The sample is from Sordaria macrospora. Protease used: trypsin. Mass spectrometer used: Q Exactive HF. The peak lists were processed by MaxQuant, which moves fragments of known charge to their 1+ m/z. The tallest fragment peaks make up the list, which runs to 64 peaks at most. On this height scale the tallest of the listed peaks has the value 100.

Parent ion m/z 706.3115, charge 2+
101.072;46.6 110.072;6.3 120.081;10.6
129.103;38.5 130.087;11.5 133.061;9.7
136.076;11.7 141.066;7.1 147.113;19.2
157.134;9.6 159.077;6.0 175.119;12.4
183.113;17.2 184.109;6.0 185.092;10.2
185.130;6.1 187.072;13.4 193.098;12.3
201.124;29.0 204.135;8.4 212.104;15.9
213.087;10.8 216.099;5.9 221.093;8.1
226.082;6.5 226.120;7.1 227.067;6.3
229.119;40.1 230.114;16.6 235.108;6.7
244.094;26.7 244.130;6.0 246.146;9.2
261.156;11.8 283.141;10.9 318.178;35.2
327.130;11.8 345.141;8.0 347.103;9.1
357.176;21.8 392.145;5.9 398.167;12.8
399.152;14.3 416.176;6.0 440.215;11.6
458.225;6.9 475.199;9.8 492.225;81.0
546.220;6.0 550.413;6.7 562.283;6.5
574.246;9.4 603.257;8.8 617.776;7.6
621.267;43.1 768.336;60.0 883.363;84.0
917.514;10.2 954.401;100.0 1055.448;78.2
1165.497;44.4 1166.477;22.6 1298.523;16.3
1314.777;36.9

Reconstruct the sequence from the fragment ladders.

The precursor sits at m/z 706.3115 with charge 2+, so the neutral mass is 1410.608 Da.

y series read C-terminus first; origin at water plus a proton (19.018):
y1 147.113: +128.095 = K
y2 261.156: +114.043 = N
y3 318.178: +57.022 = G
y 492.225: +174.047 = possibly S + S
y 621.267: +129.042 = E
y 768.336: +147.069 = F
y 883.363: +115.027 = D
y 954.401: +71.038 = A
y 1055.448: +101.047 = T
y 1298.523: +243.075 = maybe D + Q, or E + N; order not shown
Spacing between the final y ion and MH+: 113.09 = L/I

b series from the N-terminal end, starting value H+ (1.007):
b2 229.119: +228.112 = maybe D + L/I, or E + V, or M + P; order not shown
b3 357.176: +128.057 = Q
b4 458.225: +101.049 = T

b 229.119 plus y 1298.523 differs from the neutral mass plus two protons by 115.02 = D

What the steps support is LDQTADFE<gap 174.047>GNK; they leave the rest open. Mass does not tell L from I, so L stands for either.

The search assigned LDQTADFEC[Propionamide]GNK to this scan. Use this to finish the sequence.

C[Propionamide] weighs 174.046, for the gap of 174.047.
The peptide's calculated mass is 1410.609 Da.

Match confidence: strong, 90%
Annotation: 101.072 is imm(Q) | 120.081 is imm(F) | 129.103 is y1-H2O | 130.087 is y1-NH3 | 147.113 is y1 | 159.077 is internal-AD-CO | 187.072 is internal-AD | 201.124 is a2 | 212.104 is internal-QT-H2O | 216.099 is internal-DQ-CO | 229.119 is b2 | 230.114 is internal-QT | 244.094 is internal-DQ | 244.130 is y2-NH3 | 261.156 is y2 | 318.178 is y3 | 327.130 is internal-DQT-H2O | 345.141 is internal-DQT | 357.176 is b3 | 392.145 is internal-DFE | 416.176 is internal-DQTA | 440.215 is b4-H2O | 458.225 is b4 | 475.199 is y4-NH3 | 492.225 is y4 | 603.257 is y5-H2O | 621.267 is y5 | 768.336 is y6 | 883.363 is y7 | 954.401 is y8 | 1055.448 is y9 | 1165.497 is y10-H2O | 1166.477 is y10-NH3 | 1298.523 is y11